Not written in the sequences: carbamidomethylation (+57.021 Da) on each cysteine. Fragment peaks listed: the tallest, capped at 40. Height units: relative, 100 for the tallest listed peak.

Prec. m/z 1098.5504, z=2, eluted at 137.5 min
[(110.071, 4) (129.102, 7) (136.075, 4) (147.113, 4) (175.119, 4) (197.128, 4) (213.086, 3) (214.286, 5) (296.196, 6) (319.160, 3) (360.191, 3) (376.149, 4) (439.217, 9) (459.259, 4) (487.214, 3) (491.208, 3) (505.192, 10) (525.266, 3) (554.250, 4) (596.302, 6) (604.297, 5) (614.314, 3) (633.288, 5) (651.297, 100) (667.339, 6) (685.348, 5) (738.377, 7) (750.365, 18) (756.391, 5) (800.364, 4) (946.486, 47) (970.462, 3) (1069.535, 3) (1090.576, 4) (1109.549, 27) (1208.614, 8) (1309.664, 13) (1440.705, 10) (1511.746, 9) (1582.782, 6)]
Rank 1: GVLN(deam)GTAAAMTVYPVVPDYEK
Probability correct: 90%
Modified residues: deamidation on N4
Molecular formula: C99H154N22O32S
Residues the ladder does not order: G1-A7, P14-V15, Y19-E20
What each peak is: 651.297 is y5; 946.486 is y8; 1109.549 is y9; 750.365 is y6; 1309.664 is y11; 505.192 is int(PDYE); 1440.705 is y12; 439.217 is y3; 1511.746 is y13; 1208.614 is y10; 129.102 is a2; 738.377 is b9-H2O; 1582.782 is y14; 667.339 is b8-H2O; 596.302 is b7-H2O; 296.196 is int(PVV); 756.391 is b9; 685.348 is b8; 633.288 is y5-H2O; 147.113 is y1; 554.250 is y4; 459.259 is int(VYPV); 376.149 is int(PDY); 136.075 is Imm-Y; 197.128 is int(PV); 213.086 is int(PD); 970.462 is b11-H2O; 614.314 is b7; 525.266 is b6-H2O; 1069.535 is b12-H2O; 360.191 is int(VYP)

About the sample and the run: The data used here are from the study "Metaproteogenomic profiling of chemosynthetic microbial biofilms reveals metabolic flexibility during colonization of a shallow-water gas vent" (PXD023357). Experimental condition: organism: microbial mat metagenome (Epsilon- and Gammaproteobacteria); material: filamentous microbial biofilm; setting: shallow-water marine gas vent, about 3 m depth; extract: total protein, Laemmli buffer and urea, in-gel trypsin digest; method: label-free nanoLC-MS/MS, C18, Q Exactive HF, data-dependent acquisition. Proteins were subjected to digestion with trypsin.